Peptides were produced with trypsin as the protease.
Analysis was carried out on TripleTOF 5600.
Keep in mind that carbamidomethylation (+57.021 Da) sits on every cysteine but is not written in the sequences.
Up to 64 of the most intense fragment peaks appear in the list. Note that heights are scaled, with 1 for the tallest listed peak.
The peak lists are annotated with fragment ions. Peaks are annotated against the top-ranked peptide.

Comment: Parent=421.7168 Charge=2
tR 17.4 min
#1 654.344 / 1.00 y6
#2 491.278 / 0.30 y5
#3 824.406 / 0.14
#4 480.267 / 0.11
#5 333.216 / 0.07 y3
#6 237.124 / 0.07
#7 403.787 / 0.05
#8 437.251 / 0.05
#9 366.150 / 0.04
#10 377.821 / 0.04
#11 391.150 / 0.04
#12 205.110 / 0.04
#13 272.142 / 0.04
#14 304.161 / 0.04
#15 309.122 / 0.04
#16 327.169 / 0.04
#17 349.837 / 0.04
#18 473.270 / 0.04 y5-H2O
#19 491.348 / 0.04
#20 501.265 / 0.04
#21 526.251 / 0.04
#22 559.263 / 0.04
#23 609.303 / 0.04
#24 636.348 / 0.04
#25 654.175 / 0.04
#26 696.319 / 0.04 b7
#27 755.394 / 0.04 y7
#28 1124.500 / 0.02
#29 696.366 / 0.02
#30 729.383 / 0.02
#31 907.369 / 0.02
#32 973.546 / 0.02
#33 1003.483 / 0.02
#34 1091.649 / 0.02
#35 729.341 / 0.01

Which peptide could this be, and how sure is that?
STYSASVK 0.99

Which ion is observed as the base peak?
The peak at m/z 654.344 is assigned to y6, which represents the last 6 residues (YSASVK), charge 1+.

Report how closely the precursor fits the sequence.
The calculated m/z is 421.7164, so the error is +1.1 ppm.

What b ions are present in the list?
b7.